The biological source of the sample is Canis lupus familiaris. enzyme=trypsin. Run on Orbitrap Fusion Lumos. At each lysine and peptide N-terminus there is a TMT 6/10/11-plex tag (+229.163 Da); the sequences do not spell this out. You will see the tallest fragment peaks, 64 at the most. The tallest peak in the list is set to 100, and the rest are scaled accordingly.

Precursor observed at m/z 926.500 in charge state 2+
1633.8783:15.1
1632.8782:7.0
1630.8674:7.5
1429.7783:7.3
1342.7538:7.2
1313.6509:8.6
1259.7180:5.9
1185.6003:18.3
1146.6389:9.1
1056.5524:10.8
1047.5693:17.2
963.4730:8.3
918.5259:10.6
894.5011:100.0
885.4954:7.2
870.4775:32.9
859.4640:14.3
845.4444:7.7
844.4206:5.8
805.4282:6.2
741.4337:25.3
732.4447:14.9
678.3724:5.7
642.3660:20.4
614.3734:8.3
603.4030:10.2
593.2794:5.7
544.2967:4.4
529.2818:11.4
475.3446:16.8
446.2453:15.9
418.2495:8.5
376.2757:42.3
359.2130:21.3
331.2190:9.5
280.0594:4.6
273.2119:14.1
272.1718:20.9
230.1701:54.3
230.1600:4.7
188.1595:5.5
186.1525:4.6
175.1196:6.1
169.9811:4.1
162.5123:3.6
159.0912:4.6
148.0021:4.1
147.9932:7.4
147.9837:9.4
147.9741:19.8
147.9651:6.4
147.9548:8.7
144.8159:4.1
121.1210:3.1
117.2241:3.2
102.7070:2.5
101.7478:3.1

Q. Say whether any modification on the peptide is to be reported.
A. Yes - oxidation on M3.

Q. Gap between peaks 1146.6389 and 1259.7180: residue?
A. The match is leucine or isoleucine (L/I): gap 113.0791, residue mass 113.0841.

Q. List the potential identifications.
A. ESM(ox)LVEWEQVK (firm)

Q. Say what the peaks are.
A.
376.2757  y1
475.3446  y2
603.4030  y3
732.4447  y4
918.5259  y5
1047.5693  y6
1146.6389  y7
1259.7180  y8
359.2130  b1
446.2453  b2
593.2794  b3
805.4282  b5
1342.7538  y9-CH4SO
529.2818  b3-CH4SO
642.3660  b4-CH4SO
741.4337  b5-CH4SO
870.4775  b6-CH4SO
1056.5524  b7-CH4SO
1185.6003  b8-CH4SO
1313.6509  b9-CH4SO
331.2190  a1
418.2495  a2
894.5011  precursor-CH4SO^2+
159.0912  imm W
230.1701  tag ion